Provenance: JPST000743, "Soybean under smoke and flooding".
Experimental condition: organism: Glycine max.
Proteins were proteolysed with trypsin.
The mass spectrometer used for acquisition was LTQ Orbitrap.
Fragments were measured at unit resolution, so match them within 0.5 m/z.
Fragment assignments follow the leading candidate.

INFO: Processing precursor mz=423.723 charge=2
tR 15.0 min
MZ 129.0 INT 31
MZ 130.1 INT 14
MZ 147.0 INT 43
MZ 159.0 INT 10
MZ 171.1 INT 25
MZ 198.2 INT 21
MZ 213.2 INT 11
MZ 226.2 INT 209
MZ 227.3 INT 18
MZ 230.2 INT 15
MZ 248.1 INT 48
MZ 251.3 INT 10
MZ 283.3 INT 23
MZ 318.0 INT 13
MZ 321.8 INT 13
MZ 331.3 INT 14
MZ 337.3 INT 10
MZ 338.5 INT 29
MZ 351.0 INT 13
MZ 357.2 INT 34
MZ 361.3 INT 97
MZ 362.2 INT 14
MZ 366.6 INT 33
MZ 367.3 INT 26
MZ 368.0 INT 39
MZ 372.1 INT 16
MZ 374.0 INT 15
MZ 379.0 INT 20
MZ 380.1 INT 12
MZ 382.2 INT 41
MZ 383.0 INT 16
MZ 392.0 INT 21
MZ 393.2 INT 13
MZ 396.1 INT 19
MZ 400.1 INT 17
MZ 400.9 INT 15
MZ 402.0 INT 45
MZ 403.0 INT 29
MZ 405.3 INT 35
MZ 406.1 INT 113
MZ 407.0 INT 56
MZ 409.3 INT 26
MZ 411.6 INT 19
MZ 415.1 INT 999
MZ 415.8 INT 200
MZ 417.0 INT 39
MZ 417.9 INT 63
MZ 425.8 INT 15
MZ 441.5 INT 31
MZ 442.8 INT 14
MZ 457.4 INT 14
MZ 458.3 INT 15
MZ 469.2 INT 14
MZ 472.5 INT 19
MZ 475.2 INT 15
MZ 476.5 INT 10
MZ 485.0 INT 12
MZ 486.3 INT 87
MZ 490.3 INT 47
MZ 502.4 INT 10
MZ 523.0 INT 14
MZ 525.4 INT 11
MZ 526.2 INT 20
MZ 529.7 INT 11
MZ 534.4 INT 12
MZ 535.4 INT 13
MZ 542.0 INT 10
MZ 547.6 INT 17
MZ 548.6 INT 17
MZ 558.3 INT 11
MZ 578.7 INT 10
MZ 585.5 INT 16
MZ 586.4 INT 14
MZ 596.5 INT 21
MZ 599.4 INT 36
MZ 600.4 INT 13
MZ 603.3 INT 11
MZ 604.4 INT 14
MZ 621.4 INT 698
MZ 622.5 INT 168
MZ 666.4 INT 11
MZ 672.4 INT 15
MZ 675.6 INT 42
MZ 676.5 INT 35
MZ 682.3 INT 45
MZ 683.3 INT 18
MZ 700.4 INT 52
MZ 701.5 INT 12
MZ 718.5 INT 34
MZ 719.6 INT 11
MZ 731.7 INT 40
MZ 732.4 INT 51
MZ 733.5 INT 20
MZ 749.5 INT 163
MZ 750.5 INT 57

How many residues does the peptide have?
A total of 7 residues.

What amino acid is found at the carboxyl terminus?
K (lysine).

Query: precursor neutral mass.
That works out to 845.431 Da: (m/z − 1.00728) × 2.

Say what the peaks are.
y3 +ITK = 361.3, y4 +E = 490.3, y5 +M = 621.4, y6 +Q = 749.5, b2 +PQ = 226.2, b3 +M = 357.2, b4 +E = 486.3, b5 +I = 599.4, b6 +T = 700.4, y6-NH3 = 732.4, b6-H2O = 682.3, a2 = 198.2, p-H2O++ = 415.1, y3 isotope = 362.2, b5 isotope = 600.4, y5 isotope = 622.5, b6-H2O isotope = 683.3, b6 isotope = 701.5, y6-NH3 isotope = 733.5, y6 isotope = 750.5

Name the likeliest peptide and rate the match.
PQMEITK, 0.99

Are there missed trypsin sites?
The peptide contains none.